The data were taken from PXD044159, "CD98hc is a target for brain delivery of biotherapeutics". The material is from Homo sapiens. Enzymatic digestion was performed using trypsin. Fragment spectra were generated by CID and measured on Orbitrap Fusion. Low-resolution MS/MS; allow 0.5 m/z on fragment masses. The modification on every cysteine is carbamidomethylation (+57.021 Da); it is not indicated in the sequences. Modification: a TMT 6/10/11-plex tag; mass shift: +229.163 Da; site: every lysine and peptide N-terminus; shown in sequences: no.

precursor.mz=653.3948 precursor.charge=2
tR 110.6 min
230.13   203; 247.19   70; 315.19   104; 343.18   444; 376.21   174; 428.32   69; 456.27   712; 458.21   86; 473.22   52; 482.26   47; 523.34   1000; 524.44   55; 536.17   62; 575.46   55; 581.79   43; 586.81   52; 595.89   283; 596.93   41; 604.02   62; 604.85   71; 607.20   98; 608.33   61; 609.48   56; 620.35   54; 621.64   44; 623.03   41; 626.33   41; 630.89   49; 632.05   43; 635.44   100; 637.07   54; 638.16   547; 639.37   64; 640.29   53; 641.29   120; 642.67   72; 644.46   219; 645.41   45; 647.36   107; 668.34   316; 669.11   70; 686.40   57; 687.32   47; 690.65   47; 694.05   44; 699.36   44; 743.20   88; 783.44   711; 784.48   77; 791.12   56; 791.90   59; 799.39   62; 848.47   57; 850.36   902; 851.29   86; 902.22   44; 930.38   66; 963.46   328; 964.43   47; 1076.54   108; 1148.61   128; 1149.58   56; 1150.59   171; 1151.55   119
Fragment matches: {"y1 +K": 376.21, "y2 +F": 523.34, "y3 +D": 638.16, "y5 +PD": 850.36, "y6 +L": 963.46, "y6(2+)": 482.26, "b1 +L": 343.18, "b2 +L": 456.27, "b4 +PD": 668.34, "b5 +D": 783.44, "b6 +F": 930.38, "y3-H2O": 620.35, "a1": 315.19, "a2": 428.32, "precursor-H2O(2+)": 644.46, "y2 M+1": 524.44, "b5 M+1": 784.48, "y5 M+1": 851.29, "y6 M+1": 964.43}
Ranked matches: {"LLPDDFK": 0.65, "LIPDDFK": 0.30}
Precursor neutral mass: 1304.775 Da